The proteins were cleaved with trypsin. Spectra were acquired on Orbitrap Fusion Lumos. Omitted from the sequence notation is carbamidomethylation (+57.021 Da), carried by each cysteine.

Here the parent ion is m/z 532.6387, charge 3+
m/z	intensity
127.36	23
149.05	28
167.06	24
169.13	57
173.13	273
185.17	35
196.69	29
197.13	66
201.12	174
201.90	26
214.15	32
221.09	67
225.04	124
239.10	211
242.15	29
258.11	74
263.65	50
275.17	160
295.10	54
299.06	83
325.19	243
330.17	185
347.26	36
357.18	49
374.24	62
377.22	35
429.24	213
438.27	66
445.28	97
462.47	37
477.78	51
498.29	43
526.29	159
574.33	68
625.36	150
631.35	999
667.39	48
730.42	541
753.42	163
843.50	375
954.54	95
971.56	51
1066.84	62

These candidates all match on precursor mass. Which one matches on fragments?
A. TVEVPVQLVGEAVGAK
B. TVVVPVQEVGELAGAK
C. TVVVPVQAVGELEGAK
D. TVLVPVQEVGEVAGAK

A - TVEVPVQLVGEAVGAK. Matched b and y fragment ions: 14 for A, 2 for B, 2 for C and 6 for D.

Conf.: 99%
Annotation:
y7+	631.35
y8+	730.42
y9+	843.50
a2+	173.13
internal PVQ	325.19
b4+	429.24
b3+	330.17
b2+	201.12
b7+	753.42
y3+	275.17
b5+	526.29
b6+	625.36
y5+	445.28
y10-NH3+	954.54
internal GEA	258.11
y6+	574.33
internal VP	197.13
internal PVQL	438.27
y4+	374.24
internal VP-CO	169.13
y10+	971.56
internal VGEA	357.18
a5+	498.29
internal QL-CO	214.15
internal QL	242.15